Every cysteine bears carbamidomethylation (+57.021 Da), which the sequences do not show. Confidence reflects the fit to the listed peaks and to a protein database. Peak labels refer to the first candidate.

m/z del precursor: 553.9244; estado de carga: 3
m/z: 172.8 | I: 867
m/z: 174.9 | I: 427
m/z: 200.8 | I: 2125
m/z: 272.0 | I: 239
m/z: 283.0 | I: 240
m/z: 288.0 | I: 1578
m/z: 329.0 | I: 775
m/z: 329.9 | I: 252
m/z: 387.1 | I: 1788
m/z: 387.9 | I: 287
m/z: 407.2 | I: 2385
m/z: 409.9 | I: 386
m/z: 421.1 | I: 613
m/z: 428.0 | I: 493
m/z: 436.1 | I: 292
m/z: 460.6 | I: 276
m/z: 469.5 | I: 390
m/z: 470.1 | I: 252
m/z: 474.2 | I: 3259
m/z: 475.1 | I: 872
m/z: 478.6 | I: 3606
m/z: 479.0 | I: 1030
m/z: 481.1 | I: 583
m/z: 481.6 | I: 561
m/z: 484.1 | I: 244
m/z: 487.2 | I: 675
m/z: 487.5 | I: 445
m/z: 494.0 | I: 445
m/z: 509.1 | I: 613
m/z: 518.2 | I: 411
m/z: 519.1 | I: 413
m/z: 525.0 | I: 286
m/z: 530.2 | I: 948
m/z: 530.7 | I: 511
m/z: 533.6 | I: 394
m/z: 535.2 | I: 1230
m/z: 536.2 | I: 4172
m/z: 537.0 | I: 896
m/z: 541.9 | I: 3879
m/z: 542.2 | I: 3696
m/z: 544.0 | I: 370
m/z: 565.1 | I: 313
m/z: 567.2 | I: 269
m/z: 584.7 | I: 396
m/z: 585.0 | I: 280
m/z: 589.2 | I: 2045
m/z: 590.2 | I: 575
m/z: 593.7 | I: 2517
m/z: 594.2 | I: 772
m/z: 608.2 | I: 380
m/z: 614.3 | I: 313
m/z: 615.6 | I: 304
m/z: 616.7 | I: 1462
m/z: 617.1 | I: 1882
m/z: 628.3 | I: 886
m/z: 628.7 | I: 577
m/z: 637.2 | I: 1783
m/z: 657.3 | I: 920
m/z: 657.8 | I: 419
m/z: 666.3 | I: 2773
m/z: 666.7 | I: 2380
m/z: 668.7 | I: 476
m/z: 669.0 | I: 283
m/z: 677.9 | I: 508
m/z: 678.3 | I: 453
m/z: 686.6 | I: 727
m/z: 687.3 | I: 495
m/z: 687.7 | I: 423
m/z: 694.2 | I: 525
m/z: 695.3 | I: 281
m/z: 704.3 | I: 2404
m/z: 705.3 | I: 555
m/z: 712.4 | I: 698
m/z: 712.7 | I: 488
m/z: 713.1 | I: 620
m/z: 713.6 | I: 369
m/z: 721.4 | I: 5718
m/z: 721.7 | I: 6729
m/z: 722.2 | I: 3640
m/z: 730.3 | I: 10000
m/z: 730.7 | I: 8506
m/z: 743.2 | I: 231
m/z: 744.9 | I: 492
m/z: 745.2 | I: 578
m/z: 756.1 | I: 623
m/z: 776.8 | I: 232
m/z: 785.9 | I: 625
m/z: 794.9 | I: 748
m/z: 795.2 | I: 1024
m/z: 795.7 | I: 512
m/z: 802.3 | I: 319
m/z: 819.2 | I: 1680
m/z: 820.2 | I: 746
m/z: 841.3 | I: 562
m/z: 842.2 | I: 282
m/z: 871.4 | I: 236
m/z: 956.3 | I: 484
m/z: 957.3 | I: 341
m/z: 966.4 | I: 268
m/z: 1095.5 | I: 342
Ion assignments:
  730.3 y12++
  721.4 y12-H2O++
  536.2 b9++
  478.6 b8++
  474.2 y4
  666.3 y11++
  593.7 b10++
  704.3 y6
  200.8 b2
  589.2 y5
  617.1 y10++
  387.1 y3
  637.2 b11++
  819.2 y7
  288.0 y2
  795.2 y13++
  530.2 y13+++
  657.3 y11-H2O++
  628.3 b11-H2O++
  475.1 y4 isotope
  329.0 b3
  820.2 y7 isotope
  686.6 b12++
  421.1 b7++
  590.2 y5 isotope
  705.3 y6 isotope
  694.2 b6
  428.0 b4
  956.3 b8
  174.9 y1
  957.3 b8 isotope
  565.1 b5
  387.9 y3 isotope
  695.3 b6 isotope
  966.4 y8
  743.2 b13++
Rank 1: AEQVHEFDDDSVLR
Conf.: almost certain, 99%
PTMs: none | Matched intensity: 50% | Bonds covered: 13 of 13 | Order not fixed by the main ion series: none

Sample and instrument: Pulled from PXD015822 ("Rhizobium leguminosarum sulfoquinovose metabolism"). Species of origin: Rhizobium cf. leguminosarum. Recorded for this sample: material: whole cell lysate; treatment: sulfoquinovose. The proteins underwent trypsin digestion. The peptide ions were fragmented by CID; the mass spectrometer was LTQ Orbitrap Elite. Fragment masses are of low resolution, good to about 0.5 m/z.